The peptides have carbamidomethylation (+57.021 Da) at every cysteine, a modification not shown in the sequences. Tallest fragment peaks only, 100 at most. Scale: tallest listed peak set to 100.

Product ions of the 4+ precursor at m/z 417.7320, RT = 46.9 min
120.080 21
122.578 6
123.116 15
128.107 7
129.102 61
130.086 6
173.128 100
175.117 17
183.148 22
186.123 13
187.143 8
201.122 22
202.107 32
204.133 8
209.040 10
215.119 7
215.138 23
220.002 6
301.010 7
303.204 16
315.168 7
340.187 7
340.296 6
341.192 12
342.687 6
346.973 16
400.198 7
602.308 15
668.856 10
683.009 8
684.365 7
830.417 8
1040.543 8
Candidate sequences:
1) SILEGKPIEVFNHGK - near certain
Chemical formula: C76H122N20O22 | Monoisotopic mass: 1666.9043 Da | Share of listed intensity explained: 57% | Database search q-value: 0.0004 | From protein: Putative 37.6 kDa protein in cld 5'region (NITMOv2_4523, A0A0K2GJV1) | Position in protein: 204-218 | Precursor neutral mass: 1666.899 Da | Order not fixed by the main ion series: S1-I2, L3-K6, E9-V10, F11-N12, G14-K15
Peak labels: [(204.133, "y2"), (341.192, "y3"), (602.308, "y5"), (830.417, "y7"), (315.168, "y8+++"), (1040.543, "y9"), (201.122, "b2"), (129.102, "y1-H2O"), (130.086, "y1-NH3"), (186.123, "y2-H2O"), (668.856, "y12-H2O++"), (173.128, "a2"), (340.187, "int. PIE"), (120.080, "imm(F)")]

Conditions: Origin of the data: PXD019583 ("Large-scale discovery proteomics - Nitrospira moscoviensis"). Sample from Nitrospira moscoviensis. Sample details: run type: fraction series; strain: M-1; genome: NZ_CP011801.1; material: cells; medium: NOB mineral salts medium with nitrite; setting: membrane bioreactor, steady state; extract: soluble protein fraction, high pH reversed-phase fractionated; fraction: high pH fraction 8. The enzyme used for digestion was trypsin. Mass spectrometer used: Q Exactive.